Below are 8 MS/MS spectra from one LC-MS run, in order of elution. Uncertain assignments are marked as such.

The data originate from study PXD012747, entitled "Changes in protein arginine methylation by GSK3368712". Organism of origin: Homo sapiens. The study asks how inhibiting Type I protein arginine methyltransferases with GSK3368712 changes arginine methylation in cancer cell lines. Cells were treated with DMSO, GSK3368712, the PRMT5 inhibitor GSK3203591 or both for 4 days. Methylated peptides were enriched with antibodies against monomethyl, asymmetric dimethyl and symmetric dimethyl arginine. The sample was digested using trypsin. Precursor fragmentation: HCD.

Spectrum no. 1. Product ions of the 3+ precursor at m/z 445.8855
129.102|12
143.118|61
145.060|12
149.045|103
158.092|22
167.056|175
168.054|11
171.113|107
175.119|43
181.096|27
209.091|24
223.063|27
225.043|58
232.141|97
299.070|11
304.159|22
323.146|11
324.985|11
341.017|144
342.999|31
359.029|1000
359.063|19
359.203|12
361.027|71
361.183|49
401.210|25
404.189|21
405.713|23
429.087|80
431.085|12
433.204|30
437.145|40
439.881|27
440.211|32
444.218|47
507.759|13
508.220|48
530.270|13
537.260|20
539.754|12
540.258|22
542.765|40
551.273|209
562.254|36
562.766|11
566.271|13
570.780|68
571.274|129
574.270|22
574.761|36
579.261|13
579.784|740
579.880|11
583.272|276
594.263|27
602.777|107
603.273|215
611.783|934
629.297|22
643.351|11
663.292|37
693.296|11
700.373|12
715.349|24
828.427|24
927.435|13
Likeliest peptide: LGSGR[Methyl]GTGQM[Oxidation]EGR
Estimated probability: 0.99
Error: -1.1 ppm; Intensity explained: 57%; Bond coverage: 9 of 12; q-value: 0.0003; From protein: Ras GTPase-activating protein-binding protein 2 (G3BP2, Q9UN86); Species: Homo sapiens; Neutral mass: 1334.635 Da
Peak annotations:
143.118 a2
158.092 y1-NH3
171.113 b2
175.119 y1
181.096 y3 2+
232.141 y2
361.183 y3
405.713 b9-H2O 2+
439.881 precursor-H2O 3+
440.211 precursor-NH3 3+
444.218 y4-CH4SO
507.759 y10-CH4SO 2+
508.220 y4
539.754 y10 2+
551.273 y11-CH4SO 2+
574.270 y11-H2O 2+
574.761 y11-NH3 2+
579.784 y12-CH4SO 2+
583.272 y11 2+
602.777 y12-H2O 2+
603.273 y12-NH3 2+
611.783 y12 2+
629.297 y6-CH4SO
643.351 b7
693.296 y6
700.373 b8
828.427 b9

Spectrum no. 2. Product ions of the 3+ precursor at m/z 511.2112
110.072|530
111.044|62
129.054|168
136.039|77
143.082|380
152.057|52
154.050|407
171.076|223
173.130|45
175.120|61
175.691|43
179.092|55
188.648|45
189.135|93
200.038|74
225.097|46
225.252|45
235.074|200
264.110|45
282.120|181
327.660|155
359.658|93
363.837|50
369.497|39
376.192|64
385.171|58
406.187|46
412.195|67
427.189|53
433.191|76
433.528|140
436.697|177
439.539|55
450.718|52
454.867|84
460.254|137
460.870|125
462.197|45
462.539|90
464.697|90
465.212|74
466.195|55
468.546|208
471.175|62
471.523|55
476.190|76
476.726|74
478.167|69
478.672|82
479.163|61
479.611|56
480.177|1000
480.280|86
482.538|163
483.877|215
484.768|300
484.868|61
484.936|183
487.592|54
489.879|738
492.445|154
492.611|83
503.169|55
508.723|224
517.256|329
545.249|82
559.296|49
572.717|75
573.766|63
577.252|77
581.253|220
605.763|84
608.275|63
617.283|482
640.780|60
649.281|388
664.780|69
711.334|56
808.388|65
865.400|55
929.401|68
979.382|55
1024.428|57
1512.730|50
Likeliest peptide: SM[Oxidation]SGHSGPGHMM[Oxidation]NR[Methyl]
Estimated probability: 0.65
Close rivals: SM[Oxidation]SGHSGPGHM[Oxidation]MNR[Methyl] (0.35)
Positional isomers that this scan does not fully resolve.
From protein: Scaffold attachment factor B1 (SAFB, Q15424); Species: Homo sapiens; Neutral mass: 1530.612 Da
Peak annotations, assuming the first:
110.072 immonium H
171.076 b2-CH4SO
189.135 y1
235.074 b2
264.110 internal-SGH-H2O
282.120 internal-SGH
327.660 y5-CH4SO 2+
359.658 y5 2+
433.191 y3-NH3
436.697 y7 2+
465.212 y8 2+
476.190 b10 2+
476.726 y9-CH4SO 2+
489.879 precursor-CH4SO 3+
508.723 y9 2+
517.256 y4-CH4SO
545.249 y10-CH4SO 2+
573.766 y11-CH4SO 2+
577.252 y10 2+
581.253 y4
605.763 y11 2+
617.283 y12-CH4SO 2+
649.281 y12 2+
711.334 y6-CH4SO
808.388 y7-CH4SO
929.401 y8

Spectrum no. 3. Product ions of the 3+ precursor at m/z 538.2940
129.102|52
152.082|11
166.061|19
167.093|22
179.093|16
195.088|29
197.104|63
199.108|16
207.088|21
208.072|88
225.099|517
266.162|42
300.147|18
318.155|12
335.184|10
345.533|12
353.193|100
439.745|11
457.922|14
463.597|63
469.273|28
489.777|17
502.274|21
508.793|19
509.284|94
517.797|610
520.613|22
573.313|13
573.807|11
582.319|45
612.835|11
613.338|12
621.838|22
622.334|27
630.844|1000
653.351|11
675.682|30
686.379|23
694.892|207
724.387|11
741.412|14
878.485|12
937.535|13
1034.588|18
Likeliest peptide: SHKPEPPVAGPGR[Methyl]GGR
Estimated probability: 0.80
Close rivals: SHKPEPPVAGPGRGGR[Methyl] (0.10)
Positional isomers that this scan does not fully resolve.
From protein: WD repeat-containing protein 70 (WDR70, Q9NW82); Species: Homo sapiens; Neutral mass: 1611.860 Da
Peak annotations, assuming the first:
197.104 a2
207.088 b2-H2O
225.099 b2
266.162 internal-HK
335.184 b3-H2O
353.193 b3
463.597 y14 3+
469.273 y10 2+
509.284 y11-NH3 2+
517.797 y11 2+
573.313 y12-H2O 2+
573.807 y12-NH3 2+
582.319 y12 2+
621.838 y13-H2O 2+
622.334 y13-NH3 2+
630.844 y13 2+
653.351 y7-NH3
686.379 y14-NH3 2+
694.892 y14 2+
724.387 y8-NH3
741.412 y8
937.535 y10
1034.588 y11

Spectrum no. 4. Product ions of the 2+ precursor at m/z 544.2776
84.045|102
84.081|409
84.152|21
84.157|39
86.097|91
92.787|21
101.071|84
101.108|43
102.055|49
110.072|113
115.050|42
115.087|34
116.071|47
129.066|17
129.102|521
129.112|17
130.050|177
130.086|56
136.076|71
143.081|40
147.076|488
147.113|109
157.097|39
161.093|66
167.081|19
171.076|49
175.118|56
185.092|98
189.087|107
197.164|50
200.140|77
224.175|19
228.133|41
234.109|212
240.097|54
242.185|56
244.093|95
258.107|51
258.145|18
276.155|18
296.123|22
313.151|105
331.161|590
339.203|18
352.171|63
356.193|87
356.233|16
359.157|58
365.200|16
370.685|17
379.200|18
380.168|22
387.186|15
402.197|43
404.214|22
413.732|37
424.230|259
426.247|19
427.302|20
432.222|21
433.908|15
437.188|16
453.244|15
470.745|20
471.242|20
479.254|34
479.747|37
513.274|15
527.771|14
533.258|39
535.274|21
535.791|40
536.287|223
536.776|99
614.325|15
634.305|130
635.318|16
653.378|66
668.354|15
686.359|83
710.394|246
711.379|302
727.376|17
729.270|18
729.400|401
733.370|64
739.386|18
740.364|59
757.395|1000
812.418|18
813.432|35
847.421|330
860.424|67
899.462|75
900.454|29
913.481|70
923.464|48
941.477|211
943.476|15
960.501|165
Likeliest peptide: NLGR[Methyl]GSSAPSQ
Estimated probability: 0.99
Error: -1.0 ppm; Intensity explained: 44%; Bond coverage: 5 of 10; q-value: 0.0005; From protein: Bcl2-associated agonist of cell death (BAD, Q92934); Species: Homo sapiens; Neutral mass: 1086.541 Da
Peak annotations:
84.045 immonium Q-NH3
86.097 immonium L/I
101.071 immonium Q
129.066 y1-H2O
130.050 y1-NH3
147.076 y1
200.140 a2
228.133 b2
234.109 y2
313.151 y3-H2O
331.161 y3
370.685 b8-NH3 2+
379.200 b8 2+
402.197 y4
471.242 b10 2+
535.274 precursor-H2O 2+
668.354 b7-H2O
686.359 b7
729.400 a8
739.386 b8-H2O
740.364 b8-NH3
757.395 b8
860.424 y9
913.481 a10
923.464 b10-H2O
941.477 b10

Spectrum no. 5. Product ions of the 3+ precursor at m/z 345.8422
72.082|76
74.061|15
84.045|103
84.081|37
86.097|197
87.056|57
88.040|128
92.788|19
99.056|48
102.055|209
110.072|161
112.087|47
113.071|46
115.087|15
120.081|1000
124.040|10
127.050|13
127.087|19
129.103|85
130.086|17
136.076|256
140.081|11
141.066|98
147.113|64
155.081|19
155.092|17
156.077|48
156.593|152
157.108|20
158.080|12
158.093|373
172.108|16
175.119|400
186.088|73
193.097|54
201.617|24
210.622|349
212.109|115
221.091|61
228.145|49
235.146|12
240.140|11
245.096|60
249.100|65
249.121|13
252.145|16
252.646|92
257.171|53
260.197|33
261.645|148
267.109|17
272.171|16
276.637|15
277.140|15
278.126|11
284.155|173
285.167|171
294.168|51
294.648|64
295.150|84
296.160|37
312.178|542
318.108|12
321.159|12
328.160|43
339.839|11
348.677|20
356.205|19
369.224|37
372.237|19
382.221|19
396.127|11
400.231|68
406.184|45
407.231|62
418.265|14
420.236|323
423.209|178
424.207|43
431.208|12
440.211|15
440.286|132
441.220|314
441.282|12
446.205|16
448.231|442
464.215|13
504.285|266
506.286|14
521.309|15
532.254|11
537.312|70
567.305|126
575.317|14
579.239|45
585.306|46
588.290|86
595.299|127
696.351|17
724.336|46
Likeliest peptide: GR[Methyl]GYFEHR
Estimated probability: 0.99
Error: +0.2 ppm; Intensity explained: 64%; Bond coverage: 6 of 7; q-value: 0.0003; From protein: Heterogeneous nuclear ribonucleoprotein U-like protein 1 (HNRNPUL1, Q9BUJ2); Species: Homo sapiens; Neutral mass: 1034.505 Da
Peak annotations:
84.045 immonium E-H2O
102.055 immonium E
110.072 immonium H
112.087 immonium R-NH3
120.081 immonium F
136.076 immonium Y
156.593 y2 2+
157.108 y1-H2O
158.093 y1-NH3
175.119 y1
193.097 internal-GY-CO
212.109 y3-H2O 2+
221.091 internal-GY
228.145 b2
249.100 internal-EH-H2O
257.171 a3
267.109 internal-EH
285.167 b3
294.168 y2-H2O
294.648 y4 2+
295.150 y2-NH3
312.178 y2
339.839 precursor-H2O 3+
420.236 a4
423.209 y3-H2O
431.208 b7 2+
441.220 y3
448.231 b4
567.305 a5
588.290 y4
595.299 b5
696.351 a6
724.336 b6

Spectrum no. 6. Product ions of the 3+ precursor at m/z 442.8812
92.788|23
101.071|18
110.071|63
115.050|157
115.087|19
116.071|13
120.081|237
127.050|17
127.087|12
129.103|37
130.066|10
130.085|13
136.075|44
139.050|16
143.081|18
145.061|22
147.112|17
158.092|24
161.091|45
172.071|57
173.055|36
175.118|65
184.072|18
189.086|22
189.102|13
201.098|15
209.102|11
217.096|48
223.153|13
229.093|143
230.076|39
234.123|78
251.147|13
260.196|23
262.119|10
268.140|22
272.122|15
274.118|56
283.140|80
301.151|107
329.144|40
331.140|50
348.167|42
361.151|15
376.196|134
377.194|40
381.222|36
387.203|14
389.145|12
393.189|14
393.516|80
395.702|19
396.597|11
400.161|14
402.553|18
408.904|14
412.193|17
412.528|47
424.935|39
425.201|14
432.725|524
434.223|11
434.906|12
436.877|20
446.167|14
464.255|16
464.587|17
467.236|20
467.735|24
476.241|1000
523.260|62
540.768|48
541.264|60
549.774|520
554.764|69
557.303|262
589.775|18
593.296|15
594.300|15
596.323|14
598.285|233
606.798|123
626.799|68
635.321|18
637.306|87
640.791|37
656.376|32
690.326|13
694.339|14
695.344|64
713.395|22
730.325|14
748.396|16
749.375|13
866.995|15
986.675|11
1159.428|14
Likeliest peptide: GGNFSGR[Methyl]GGFGGSR
Estimated probability: 0.99
Error: -0.5 ppm; Intensity explained: 65%; Bond coverage: 8 of 13; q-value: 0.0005; Neutral mass: 1325.622 Da
Peak annotations:
115.050 b2
120.081 immonium F
127.050 internal-SG-H2O
145.061 internal-SG
158.092 y1-NH3
172.071 internal-GN
175.118 y1
201.098 a3
229.093 b3
234.123 internal-NF-CO
262.119 internal-NF
376.196 y4
395.702 y8-NH3 2+
432.725 y9 2+
436.877 precursor-H2O 3+
446.167 b5-NH3
467.236 y10-H2O 2+
467.735 y10-NH3 2+
476.241 y10 2+
523.260 y5
540.768 y11-H2O 2+
541.264 y11-NH3 2+
549.774 y11 2+
598.285 y12-NH3 2+
606.798 y12 2+
626.799 y13-NH3 2+
637.306 y7
690.326 b7
730.325 b8-NH3

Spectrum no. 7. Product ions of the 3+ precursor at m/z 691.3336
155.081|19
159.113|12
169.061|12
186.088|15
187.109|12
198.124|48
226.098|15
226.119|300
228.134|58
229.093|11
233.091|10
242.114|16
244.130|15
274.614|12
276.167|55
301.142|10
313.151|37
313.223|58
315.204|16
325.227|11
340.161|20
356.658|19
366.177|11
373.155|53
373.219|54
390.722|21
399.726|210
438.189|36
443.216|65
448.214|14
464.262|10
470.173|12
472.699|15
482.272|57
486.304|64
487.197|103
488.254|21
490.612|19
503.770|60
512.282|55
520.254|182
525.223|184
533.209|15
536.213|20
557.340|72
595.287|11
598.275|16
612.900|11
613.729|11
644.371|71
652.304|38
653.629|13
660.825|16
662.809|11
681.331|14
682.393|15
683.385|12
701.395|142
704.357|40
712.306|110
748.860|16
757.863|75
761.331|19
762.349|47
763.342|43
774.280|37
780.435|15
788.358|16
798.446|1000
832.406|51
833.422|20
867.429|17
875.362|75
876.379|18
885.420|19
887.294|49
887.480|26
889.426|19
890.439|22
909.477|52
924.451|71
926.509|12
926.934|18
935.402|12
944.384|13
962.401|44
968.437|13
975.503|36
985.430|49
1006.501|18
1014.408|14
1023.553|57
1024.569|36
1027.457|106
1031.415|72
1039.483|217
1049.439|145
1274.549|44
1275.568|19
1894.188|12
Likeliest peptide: NPQM[Oxidation]PQYSSPQPGSALSPR[Methyl]
Estimated probability: 0.95
Error: -0.2 ppm; Intensity explained: 62%; Bond coverage: 13 of 18; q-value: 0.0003; From protein: AT-rich interactive domain-containing protein 1A (ARID1A, O14497); Species: Homo sapiens; Neutral mass: 2070.979 Da
Peak annotations:
155.081 internal-PG
198.124 internal-PQ-CO
226.119 internal-PQ
242.114 internal-PGS
313.151 internal-SPQ
340.161 b3
373.155 internal-PQM[Oxidation]
373.219 y3
390.722 y8-H2O 2+
399.726 y8 2+
470.173 b4-NH3
486.304 y4
487.197 b4
503.770 y10-NH3 2+
512.282 y10 2+
520.254 b5-CH4SO
536.213 internal-M[Oxidation]PQY
557.340 y5
644.371 y6
683.385 y7-H2O
701.395 y7
712.306 b6
761.331 internal-PQM[Oxidation]PQY
780.435 y8-H2O
798.446 y8
875.362 b7
909.477 y9-NH3
926.509 y9
944.384 b8-H2O
962.401 b8
985.430 b9-CH4SO
1023.553 y10
1031.415 b9-H2O
1049.439 b9
1274.549 b11

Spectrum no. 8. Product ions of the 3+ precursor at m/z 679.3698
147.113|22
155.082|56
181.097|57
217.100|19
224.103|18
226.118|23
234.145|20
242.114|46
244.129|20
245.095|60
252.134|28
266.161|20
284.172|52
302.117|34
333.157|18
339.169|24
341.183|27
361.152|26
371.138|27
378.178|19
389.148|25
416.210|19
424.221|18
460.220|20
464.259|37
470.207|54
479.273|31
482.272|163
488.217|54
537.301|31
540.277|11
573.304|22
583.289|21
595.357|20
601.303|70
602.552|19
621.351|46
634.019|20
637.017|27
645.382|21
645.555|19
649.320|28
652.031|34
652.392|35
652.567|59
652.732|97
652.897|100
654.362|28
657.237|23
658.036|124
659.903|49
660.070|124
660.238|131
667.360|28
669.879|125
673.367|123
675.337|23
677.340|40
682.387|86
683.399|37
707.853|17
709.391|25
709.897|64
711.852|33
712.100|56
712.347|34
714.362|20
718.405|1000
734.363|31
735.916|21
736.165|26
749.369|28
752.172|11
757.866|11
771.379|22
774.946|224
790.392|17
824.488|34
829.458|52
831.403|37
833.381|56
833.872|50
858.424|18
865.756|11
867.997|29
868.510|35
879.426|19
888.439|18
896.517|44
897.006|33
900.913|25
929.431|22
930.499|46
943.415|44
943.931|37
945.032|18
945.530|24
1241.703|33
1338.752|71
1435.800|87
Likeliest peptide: M[Oxidation]PGSVIPPPLVR[Methyl]GGQQASSK
Estimated probability: 0.99
Error: -0.4 ppm; Intensity explained: 54%; Bond coverage: 10 of 19; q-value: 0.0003; From protein: Transcriptional repressor p66-alpha (GATAD2A, Q86YP4); Species: Homo sapiens; Neutral mass: 2035.088 Da
Peak annotations:
147.113 y1
155.082 internal-PG
181.097 b2-CH4SO
217.100 a2
224.103 internal-PGS-H2O
226.118 internal-GSV-H2O
234.145 y2
242.114 internal-PGS
244.129 internal-GSV
245.095 b2
302.117 b3
341.183 internal-PGSV
361.152 a4
371.138 b4-H2O
389.148 b4
424.221 b5-CH4SO
460.220 a5
470.207 b5-H2O
488.217 b5
537.301 b6-CH4SO
573.304 a6
583.289 b6-H2O
601.303 b6
621.351 y12 2+
658.036 precursor-CH4SO 3+
669.879 y13 2+
673.367 precursor-H2O 3+
709.897 y14-NH3 2+
718.405 y14 2+
774.946 y15 2+
824.488 y16 2+
867.997 y17 2+
945.032 y19 2+
945.530 y19 2+ isotope
1241.703 y12
1338.752 y13
1435.800 y14